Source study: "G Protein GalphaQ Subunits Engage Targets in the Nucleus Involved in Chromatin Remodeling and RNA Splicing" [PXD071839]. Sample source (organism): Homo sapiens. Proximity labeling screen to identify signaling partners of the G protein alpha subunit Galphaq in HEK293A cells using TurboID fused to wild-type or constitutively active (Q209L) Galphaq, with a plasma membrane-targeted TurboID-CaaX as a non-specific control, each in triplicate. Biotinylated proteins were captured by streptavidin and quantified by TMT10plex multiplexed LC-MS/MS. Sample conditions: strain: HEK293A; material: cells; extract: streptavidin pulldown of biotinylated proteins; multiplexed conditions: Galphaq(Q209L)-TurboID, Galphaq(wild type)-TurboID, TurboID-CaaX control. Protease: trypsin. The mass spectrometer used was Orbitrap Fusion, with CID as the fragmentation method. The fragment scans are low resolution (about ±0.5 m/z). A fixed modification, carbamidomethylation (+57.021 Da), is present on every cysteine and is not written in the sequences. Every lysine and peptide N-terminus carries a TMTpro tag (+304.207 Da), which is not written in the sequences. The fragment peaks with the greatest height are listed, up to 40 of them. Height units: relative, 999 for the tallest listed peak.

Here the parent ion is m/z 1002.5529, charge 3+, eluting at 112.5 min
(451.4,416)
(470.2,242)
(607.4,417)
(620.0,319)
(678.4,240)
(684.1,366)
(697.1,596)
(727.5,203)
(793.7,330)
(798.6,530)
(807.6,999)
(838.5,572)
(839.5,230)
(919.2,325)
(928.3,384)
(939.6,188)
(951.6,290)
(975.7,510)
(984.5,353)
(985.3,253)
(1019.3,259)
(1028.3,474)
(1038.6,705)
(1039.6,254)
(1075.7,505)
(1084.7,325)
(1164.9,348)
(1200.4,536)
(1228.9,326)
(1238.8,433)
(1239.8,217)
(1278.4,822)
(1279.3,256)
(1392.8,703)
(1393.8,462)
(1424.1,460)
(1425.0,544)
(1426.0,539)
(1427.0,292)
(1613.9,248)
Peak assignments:
* 451.4 = y1
* 470.2 = b3²⁺
* 607.4 = y3
* 620.0 = b6²⁺ or y9²⁺
* 678.4 = y4
* 684.1 = b7²⁺
* 697.1 = y11²⁺
* 727.5 = b8²⁺
* 807.6 = b9²⁺
* 838.5 = y5
* 839.5 = y5 isotope
* 919.2 = b12-H2O²⁺
* 928.3 = b12²⁺
* 939.6 = b3
* 951.6 = y6
* 975.7 = b13-H2O²⁺
* 984.5 = b13²⁺
* 1019.3 = b14-H2O²⁺
* 1028.3 = b14²⁺
* 1038.6 = y7
* 1039.6 = y7 isotope
* 1075.7 = b15-H2O²⁺
* 1084.7 = b15²⁺
* 1164.9 = b16²⁺
* 1200.4 = b17²⁺
* 1228.9 = b18²⁺
* 1238.8 = b6 or y9
* 1278.4 = b19²⁺
* 1392.8 = y11
* 1393.8 = y11 isotope
* 1613.9 = b9
Putative IDs:
1) SKDSLVQSCPGSLSLCAGVK	0.99
Modifications: only the fixed ones
Chemical formula: C110[13C]21H224N28[15N]6O40S2
Precursor mass error: -4.6 ppm
Matched intensity: 79%
Backbone bonds with an ion: 12 of 19
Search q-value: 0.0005
Organism: Homo sapiens
Precursor neutral mass: 3004.637 Da
Order not fixed by the main ion series: S1-D3, S4-Q7, P10-S12